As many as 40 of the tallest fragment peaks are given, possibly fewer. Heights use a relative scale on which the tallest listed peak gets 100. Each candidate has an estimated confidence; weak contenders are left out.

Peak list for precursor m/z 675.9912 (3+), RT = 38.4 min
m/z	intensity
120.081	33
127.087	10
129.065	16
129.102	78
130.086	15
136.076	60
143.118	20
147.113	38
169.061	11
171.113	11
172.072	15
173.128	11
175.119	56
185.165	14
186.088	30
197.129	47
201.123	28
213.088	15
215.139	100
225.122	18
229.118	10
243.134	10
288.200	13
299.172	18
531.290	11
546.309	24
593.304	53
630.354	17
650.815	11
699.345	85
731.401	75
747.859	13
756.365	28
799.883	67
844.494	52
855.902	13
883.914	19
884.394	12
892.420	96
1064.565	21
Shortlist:
* EIGQSNPDIYFTDSAGRR - 0.90
Share of listed intensity explained: 64%
Precursor neutral mass: 2024.952 Da
Stretches of unproven order: E1-I2, G3-Q4, I9-D13, S14-R17
Fragment matches:
y1: 175.119
y5: 546.309
y10^2: 593.304
y11^2: 650.815
y12^2: 699.345
y13^2: 756.365
y14^2: 799.883
y16^2: 892.420
b2: 243.134
y13-17^2: 747.859
y16-17^2: 883.914
b2-18: 225.122
a2: 215.139
int(AG): 129.065
int(IG-28): 143.118
int(IG): 171.113
int(GQ): 186.088
int(DI-28): 201.123
int(PD): 213.088
int(DI): 229.118
int(IGQ): 299.172
immonium F: 120.081
immonium Y: 136.076

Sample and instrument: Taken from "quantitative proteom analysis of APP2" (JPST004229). Species: Arabidopsis thaliana. Digested with trypsin. Acquired on Orbitrap Exploris 480 with HCD.